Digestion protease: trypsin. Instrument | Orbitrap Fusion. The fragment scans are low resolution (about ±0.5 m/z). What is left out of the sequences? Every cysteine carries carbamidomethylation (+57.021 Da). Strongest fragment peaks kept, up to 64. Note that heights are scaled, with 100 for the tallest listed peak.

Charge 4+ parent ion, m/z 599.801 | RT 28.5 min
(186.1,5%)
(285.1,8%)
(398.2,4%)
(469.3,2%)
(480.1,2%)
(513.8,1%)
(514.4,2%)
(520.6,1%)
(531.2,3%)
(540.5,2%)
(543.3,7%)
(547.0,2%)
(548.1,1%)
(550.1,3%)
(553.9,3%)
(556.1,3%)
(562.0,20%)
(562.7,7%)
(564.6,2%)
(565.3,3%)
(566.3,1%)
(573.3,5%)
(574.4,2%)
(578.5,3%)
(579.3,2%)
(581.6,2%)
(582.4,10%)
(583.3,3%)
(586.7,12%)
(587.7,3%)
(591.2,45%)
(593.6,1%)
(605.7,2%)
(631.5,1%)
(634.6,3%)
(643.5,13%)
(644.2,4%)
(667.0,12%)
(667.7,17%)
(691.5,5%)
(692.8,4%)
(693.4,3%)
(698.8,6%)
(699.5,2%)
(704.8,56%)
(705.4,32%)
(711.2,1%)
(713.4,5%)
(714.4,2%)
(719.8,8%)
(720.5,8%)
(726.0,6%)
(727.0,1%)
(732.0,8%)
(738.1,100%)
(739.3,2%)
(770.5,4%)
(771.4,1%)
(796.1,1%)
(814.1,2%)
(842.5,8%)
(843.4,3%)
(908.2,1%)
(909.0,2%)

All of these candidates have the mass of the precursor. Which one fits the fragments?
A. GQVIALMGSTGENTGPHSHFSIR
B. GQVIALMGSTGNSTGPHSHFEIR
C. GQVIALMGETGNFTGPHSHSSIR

B = GQVIALMGSTGNSTGPHSHFEIR. Matching the b and y ions to the spectrum gives 21 for A, 25 for B and 18 for C.

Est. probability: 0.99
Marked peaks:
b2	186.1
b3	285.1
b4	398.2
b5	469.3
y16^3+	562.0
b6	582.4
b6 iso1	583.3
y10^2+	591.2
y18^3+	643.5
y19^3+	667.0
y12^2+	691.5
y20^3+	704.8
b7	713.4
b7 iso1	714.4
y13^2+	719.8
y21-H2O^3+ or y21-NH3^3+	732.0
y21^3+	738.1
y15^2+	814.1
y16^2+	842.5